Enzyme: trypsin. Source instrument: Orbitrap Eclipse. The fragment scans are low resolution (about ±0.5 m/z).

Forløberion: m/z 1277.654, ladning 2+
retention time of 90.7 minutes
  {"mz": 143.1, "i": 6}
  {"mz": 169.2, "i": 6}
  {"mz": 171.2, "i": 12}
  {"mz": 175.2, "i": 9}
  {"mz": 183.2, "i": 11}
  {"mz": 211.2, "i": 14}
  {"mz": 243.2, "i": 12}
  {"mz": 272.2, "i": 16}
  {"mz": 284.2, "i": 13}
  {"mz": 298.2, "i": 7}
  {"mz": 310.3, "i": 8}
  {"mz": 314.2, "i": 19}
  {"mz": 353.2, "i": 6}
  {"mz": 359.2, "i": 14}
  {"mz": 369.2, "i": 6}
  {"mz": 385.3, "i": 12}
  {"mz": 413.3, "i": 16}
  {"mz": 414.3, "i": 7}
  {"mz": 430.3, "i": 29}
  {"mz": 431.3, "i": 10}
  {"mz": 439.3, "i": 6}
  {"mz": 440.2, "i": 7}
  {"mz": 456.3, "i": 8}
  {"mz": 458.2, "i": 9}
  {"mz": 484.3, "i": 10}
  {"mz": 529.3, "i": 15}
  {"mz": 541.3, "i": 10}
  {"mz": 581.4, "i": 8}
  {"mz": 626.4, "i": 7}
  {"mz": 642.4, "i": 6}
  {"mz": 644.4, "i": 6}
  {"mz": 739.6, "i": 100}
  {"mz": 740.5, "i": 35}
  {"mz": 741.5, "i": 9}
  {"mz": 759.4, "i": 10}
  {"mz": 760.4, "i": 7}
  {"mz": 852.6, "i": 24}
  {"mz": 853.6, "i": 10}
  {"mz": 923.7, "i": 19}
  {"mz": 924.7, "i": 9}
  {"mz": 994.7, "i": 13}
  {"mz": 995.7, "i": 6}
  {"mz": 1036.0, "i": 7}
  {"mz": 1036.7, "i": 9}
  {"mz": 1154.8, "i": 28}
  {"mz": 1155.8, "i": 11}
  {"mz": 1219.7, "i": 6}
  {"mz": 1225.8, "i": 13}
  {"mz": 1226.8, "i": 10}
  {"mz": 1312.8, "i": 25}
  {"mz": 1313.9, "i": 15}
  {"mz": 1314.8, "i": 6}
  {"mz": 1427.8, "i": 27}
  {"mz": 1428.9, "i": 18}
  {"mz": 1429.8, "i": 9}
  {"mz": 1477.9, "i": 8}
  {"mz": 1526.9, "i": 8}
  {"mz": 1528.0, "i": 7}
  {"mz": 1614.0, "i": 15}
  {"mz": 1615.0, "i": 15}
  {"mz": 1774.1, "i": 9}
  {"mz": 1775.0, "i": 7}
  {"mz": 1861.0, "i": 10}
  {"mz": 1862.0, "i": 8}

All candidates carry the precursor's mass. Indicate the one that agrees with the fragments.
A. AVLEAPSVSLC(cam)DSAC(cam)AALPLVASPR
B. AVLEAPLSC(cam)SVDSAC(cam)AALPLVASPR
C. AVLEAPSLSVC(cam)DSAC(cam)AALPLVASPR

Select B (AVLEAPLSC(cam)SVDSAC(cam)AALPLVASPR). Matched b and y ions by option: 20 for A, 24 for B and 21 for C.

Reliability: secure, 99%
Annotation: 175.2 [y1], 272.2 [y2], 359.2 [y3], 430.3 [y4], 529.3 [y5], 642.4 [y6], 739.6 [y7], 852.6 [y8], 923.7 [y9], 994.7 [y10], 1154.8 [y11], 1225.8 [y12], 1312.8 [y13], 1427.8 [y14], 1526.9 [y15], 1614.0 [y16], 1774.1 [y17], 1861.0 [y18], 1036.0 [y20 2+], 171.2 [b2], 284.2 [b3], 413.3 [b4], 484.3 [b5], 581.4 [b6], 143.1 [a2], 385.3 [a4], 456.3 [a5], 431.3 [y4 isotope], 740.5 [y7 isotope], 853.6 [y8 isotope], 924.7 [y9 isotope], 995.7 [y10 isotope], 1155.8 [y11 isotope], 1226.8 [y12 isotope], 1313.9 [y13 isotope], 1428.9 [y14 isotope], 1528.0 [y15 isotope], 1615.0 [y16 isotope], 1775.0 [y17 isotope], 1862.0 [y18 isotope]